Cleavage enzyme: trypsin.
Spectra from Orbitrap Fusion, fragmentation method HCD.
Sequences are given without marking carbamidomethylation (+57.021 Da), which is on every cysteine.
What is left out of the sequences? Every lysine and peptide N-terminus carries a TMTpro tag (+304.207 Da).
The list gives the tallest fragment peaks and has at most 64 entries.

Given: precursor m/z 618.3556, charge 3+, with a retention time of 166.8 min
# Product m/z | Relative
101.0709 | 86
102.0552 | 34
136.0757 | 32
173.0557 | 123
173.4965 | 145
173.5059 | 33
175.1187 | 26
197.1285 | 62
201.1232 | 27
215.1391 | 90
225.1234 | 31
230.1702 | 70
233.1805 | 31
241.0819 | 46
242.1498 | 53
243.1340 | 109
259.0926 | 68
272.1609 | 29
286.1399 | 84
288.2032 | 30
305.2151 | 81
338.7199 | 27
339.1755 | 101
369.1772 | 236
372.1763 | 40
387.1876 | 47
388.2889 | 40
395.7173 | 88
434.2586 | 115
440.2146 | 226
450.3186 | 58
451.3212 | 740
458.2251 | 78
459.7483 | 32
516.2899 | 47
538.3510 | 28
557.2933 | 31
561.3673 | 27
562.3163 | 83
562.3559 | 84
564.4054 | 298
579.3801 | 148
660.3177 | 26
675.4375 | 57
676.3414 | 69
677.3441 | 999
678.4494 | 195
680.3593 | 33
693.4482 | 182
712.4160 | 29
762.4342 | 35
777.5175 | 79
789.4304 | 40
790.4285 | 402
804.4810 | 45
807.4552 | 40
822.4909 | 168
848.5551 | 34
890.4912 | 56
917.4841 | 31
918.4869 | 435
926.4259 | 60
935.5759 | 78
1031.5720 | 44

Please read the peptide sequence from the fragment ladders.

Precursor at m/z 618.3556 and 3+, hence neutral mass 1852.045 Da.

y ions in order from the C-terminus, measured from water plus a proton (19.018):
y1 451.3212: +432.3034 = K(+304.21)
y2 564.4054: +113.0842 = L/I
y3 693.4482: +129.0428 = E
y4 822.4909: +129.0427 = E
y5 935.5759: +113.0850 = L/I
MH+ exceeds the last y ion by 917.48, corresponding to residues left unassigned

From a start of one proton (1.007), the b ions read from the N-terminal end:
b1 434.2586: +433.2513 = E with the terminal +304.21
b2 562.3163: +128.0577 = Q
b3 677.3441: +115.0278 = D
b4 790.4285: +113.0844 = L/I
b5 918.4869: +128.0584 = Q
b6 1031.5720: +113.0851 = L/I

The matched peptide is EQDLQLEELK, calculated mass 1852.044 Da. The masses do not tell L from I, so that choice is not read from the ladders.

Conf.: almost certain
Ions assigned: 677.34 b3+, 451.32 y1+, 918.49 b5+, 790.43 b4+, 564.41 y2+, 693.45 y3+, 822.49 y4+, 434.26 b1+, 243.13 int(LE), 215.14 int(LE-CO), 101.07 Imm-Q, 562.32 b2+, 305.22 tag ion, 935.58 y5+, 259.09 int(EE), 675.44 y3-H2O+, 890.49 a5+, 242.15 int(LQ), 241.08 int(EE-H2O), 804.48 y4-H2O+, 1031.57 b6+, 372.18 int(LEE), 762.43 a4+, 102.06 Imm-E, 225.12 int(LE-H2O), 660.32 b3-NH3+